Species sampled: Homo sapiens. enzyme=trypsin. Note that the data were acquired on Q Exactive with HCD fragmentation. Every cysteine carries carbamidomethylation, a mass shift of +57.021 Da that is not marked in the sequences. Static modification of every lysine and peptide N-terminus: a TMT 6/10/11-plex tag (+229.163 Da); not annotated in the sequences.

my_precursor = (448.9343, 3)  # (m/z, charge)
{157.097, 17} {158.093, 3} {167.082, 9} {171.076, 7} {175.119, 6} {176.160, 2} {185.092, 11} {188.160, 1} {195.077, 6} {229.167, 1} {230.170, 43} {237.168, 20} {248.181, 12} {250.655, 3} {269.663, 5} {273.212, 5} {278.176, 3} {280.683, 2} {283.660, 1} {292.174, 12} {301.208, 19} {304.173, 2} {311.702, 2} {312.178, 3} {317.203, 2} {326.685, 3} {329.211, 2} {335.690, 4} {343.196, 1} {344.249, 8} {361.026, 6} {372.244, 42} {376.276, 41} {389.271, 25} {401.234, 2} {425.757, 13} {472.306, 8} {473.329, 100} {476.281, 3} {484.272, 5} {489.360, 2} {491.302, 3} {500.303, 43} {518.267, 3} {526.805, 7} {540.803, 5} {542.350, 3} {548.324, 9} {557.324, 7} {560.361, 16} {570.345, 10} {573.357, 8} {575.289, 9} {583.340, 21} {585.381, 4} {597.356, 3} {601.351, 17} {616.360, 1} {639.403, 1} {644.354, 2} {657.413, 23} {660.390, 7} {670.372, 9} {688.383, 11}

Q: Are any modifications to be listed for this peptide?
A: Modifications to report: none.

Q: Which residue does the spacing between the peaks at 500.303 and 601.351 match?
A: The distance between the peaks is 101.048, which fits the residue mass of threonine (T), 101.048.

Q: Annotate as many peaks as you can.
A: 376.276 -> y1 | 473.329 -> y2 | 237.168 -> y2^2+ | 560.361 -> y3 | 280.683 -> y3^2+ | 657.413 -> y4 | 329.211 -> y4^2+ | 301.208 -> b1 | 372.244 -> b2 | 500.303 -> b3 | 601.351 -> b4 | 688.383 -> b5 | 542.350 -> y3-H2O | 639.403 -> y4-H2O | 583.340 -> b4-H2O | 670.372 -> b5-H2O | 273.212 -> a1 | 344.249 -> a2 | 472.306 -> a3 | 573.357 -> a4 | 660.390 -> a5 | 157.097 -> int SP-CO | 167.082 -> int SP-H2O | 185.092 -> int SP | 230.170 -> tag ion

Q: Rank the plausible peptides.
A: AAQTSPSPK (confidence 99%)

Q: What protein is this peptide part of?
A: ATP synthase F(1) complex subunit beta, mitochondrial (ATP5F1B, P06576), residues 47 to 55.

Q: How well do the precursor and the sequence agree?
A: The theoretical value, m/z 448.9344, yields a relative error of -0.3 ppm.

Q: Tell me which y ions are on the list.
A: y1, y2, y3 and y4.

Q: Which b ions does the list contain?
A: b1, b2, b3, b4 and b5.